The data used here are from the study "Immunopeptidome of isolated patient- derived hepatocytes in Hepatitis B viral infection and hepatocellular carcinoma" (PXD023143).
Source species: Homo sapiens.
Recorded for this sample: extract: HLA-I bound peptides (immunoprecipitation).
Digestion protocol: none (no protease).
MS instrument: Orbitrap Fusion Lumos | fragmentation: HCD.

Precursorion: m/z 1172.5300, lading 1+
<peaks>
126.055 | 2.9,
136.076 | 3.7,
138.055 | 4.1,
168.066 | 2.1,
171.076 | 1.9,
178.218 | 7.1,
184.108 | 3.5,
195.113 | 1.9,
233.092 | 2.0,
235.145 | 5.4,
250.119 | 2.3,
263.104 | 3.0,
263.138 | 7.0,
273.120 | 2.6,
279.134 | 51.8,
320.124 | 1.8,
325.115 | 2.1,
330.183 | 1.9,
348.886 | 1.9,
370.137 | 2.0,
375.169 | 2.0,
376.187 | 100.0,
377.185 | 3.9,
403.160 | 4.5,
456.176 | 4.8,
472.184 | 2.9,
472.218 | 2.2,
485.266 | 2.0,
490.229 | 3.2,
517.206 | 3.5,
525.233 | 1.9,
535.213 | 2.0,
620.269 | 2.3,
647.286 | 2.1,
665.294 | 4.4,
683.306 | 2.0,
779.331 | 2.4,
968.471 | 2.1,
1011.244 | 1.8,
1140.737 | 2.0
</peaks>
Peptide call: YVFDGTNPPY
P(correct): 0.99
Other contenders: nothing close
Modifications: none | Matched intensity: 73% | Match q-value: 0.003 | Precursor neutral mass: 1171.523 Da | Residues the ladder does not order: Y1-V2, F3-D4, G5-T6, P9-Y10
Fragment assignments:
279.13 y2
376.19 y3
490.23 y4
263.14 b2
525.23 b4
683.31 b6
472.22 y4-H2O
665.29 b6-H2O
779.33 b7-H2O
235.15 a2
195.11 int. PP
263.10 int. FD
273.12 int. GTN
320.12 int. FDG
136.08 Imm-Y